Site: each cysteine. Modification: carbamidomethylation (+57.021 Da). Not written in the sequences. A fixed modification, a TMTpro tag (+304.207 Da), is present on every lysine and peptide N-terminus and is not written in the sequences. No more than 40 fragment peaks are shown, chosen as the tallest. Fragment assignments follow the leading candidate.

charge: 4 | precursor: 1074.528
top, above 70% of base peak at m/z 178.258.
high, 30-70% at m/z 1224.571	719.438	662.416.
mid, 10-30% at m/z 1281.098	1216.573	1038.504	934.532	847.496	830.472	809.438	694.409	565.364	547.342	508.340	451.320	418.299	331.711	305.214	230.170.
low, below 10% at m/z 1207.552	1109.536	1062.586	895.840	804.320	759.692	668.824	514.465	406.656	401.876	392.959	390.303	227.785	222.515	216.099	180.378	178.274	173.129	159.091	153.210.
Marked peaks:
* 451.32 = y1 +K
* 508.34 = y2 +G
* 565.36 = y3 +G
* 662.42 = y4 +P
* 331.71 = y4²⁺
* 719.44 = y5 +G
* 847.50 = y6 +Q
* 934.53 = y7 +S
* 1062.59 = y8 +Q
* 418.30 = b1 +I
* 547.34 = b2 +E
* 694.41 = b3 +F
* 809.44 = b4 +D
* 1038.50 = b6 +ND
* 1109.54 = b7 +A
* 1224.57 = b8 +D
* 1216.57 = b16²⁺
* 830.47 = y6-NH3
* 1207.55 = b8-NH3
* 390.30 = a1
* 216.10 = internal QS
* 159.09 = immonium W
* 305.21 = whole tag
Possible peptides:
#1 IEFDNDADPMSESKEDQWMGVTVQSQGPGGK (confidence 90%)
Modified residues: only the fixed ones
Formula: C166[13C]21H291N41[15N]6O63S2
Monoisotopic mass: 4294.0980 Da
Matched intensity: 68%
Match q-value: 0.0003
Species: Mus musculus
Neutral mass: 4294.083 Da
Residues whose order the peaks leave open: N5-D6, P9-D16, Q17-V23

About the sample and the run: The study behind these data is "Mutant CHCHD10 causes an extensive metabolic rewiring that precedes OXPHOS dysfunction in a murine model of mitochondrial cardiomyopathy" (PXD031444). Taxonomy: Mus musculus. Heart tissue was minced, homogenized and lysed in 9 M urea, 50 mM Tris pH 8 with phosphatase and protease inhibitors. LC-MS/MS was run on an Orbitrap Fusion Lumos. For digestion, trypsin was used. Fragment spectra were generated by HCD and measured on Orbitrap Fusion Lumos.